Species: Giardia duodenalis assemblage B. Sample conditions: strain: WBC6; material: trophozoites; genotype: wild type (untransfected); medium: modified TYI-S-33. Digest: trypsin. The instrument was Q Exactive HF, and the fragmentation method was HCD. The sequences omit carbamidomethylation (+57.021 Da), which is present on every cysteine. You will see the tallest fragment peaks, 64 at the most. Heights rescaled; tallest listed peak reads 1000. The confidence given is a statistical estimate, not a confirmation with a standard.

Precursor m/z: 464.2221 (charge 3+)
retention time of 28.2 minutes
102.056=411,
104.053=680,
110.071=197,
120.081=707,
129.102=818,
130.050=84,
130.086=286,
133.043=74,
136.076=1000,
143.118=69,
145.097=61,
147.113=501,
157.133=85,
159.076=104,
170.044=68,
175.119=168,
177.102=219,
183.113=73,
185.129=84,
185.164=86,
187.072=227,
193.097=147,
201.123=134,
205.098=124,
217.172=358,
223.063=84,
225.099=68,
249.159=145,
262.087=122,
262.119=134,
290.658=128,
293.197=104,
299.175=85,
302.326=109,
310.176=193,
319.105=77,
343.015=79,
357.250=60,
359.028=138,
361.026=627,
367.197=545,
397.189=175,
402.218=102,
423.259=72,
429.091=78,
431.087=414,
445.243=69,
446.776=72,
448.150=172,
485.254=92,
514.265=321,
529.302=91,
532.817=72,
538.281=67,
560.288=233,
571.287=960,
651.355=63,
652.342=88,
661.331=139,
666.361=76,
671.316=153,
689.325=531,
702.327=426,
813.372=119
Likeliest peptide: KLCTGEMGFGYK - 0.99
Modifications: only the fixed ones; Intensity explained: 68%; Source protein: Peptidyl-prolyl cis-trans isomerase (QR46_1148, A0A132NXR4); Protein's organism: Giardia duodenalis; Measured neutral mass: 1389.644 Da; Residues the ladder does not order: K1-C3, T4-G5
Identified fragments: 147.113 = y1, 310.176 = y2, 367.197 = y3, 514.265 = y4, 571.287 = y5, 702.327 = y6, 402.218 = b3, 560.288 = b5, 689.325 = b6, 129.102 = y1-H2O, 130.086 = y1-NH3, 193.097 = b3-NH3++, 485.254 = b4-H2O, 671.316 = b6-H2O, 661.331 = a6, 159.076 = internal TG, 177.102 = internal GF-CO, 187.072 = internal GE, 205.098 = internal GF, 262.087 = internal CT, 262.119 = internal GFG, 319.105 = internal CTG, 448.150 = internal CTGE, 102.056 = imm E, 104.053 = imm M, 120.081 = imm F, 133.043 = imm C(cam), 136.076 = imm Y